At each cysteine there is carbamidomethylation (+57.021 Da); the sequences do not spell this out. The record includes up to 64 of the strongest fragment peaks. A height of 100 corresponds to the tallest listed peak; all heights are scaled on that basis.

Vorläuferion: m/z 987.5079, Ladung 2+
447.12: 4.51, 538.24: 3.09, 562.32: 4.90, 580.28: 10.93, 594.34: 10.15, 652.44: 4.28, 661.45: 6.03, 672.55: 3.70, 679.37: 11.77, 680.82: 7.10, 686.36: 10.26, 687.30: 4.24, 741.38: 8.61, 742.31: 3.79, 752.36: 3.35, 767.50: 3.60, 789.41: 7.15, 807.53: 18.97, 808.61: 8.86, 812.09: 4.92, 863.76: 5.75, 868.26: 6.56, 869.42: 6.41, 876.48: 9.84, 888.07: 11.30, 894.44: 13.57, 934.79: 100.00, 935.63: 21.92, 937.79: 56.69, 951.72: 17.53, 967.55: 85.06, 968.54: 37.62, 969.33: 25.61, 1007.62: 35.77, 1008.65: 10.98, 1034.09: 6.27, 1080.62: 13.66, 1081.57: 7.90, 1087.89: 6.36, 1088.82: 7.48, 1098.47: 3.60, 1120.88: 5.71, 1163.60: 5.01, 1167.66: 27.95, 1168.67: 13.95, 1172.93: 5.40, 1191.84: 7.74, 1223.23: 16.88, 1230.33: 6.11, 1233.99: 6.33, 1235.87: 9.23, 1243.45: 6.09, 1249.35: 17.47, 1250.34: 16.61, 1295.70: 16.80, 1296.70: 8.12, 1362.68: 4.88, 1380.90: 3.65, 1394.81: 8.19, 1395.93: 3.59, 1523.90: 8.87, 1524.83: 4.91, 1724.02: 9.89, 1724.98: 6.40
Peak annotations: -
Call: not identified

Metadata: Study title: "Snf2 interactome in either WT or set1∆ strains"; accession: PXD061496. The sample derives from Saccharomyces cerevisiae. Sample conditions: material: Snf2-GFP affinity purification; extract: GFP nanobody pull-down, in-gel trypsin digest. The proteins underwent trypsin digestion. The peptides were measured on Orbitrap Fusion. Fragment tolerance: 0.5 m/z.